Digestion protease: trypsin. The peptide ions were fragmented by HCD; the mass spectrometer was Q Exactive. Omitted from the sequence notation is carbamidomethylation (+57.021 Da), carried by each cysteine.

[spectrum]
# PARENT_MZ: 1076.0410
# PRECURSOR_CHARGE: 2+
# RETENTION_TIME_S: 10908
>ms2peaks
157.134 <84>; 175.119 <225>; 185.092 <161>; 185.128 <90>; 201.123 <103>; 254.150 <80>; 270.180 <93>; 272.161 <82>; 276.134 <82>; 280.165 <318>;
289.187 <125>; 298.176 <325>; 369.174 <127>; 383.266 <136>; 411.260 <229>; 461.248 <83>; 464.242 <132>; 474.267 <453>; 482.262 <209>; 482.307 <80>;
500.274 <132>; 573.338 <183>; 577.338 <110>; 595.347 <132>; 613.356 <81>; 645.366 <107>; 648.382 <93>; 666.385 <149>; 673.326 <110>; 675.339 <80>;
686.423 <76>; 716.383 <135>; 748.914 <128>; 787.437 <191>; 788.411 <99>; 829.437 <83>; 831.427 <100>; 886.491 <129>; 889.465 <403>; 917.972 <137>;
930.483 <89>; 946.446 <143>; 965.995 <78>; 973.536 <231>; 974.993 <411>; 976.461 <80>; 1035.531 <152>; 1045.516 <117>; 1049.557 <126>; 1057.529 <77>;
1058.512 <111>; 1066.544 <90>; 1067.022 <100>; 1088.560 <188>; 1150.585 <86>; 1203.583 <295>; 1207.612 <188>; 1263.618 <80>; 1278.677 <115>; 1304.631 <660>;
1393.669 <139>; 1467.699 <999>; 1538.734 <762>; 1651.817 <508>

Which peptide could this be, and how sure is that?
TTPSIIAYTDDGETLVGQAAK
Est. probability: 99%

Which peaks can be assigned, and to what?
289.187: y3
474.267: y5
573.338: y6
686.423: y7
973.536: y10
1088.560: y11
1203.583: y12
1304.631: y13
1467.699: y14
1538.734: y15
1651.817: y16
974.993: y19 2+
500.274: b5
613.356: b6
201.123: y2-NH3
965.995: y19-H2O 2+
185.092: b2-H2O
369.174: b4-H2O
482.262: b5-H2O
595.347: b6-H2O
666.385: b7-H2O
1045.516: b10-H2O
272.161: a3
157.134: int(IA-CO)
185.128: int(IA)
270.180: int(LVG)
280.165: int(PSI-H2O)
298.176: int(PSI)
411.260: int(PSII)
645.366: int(PSIIAY)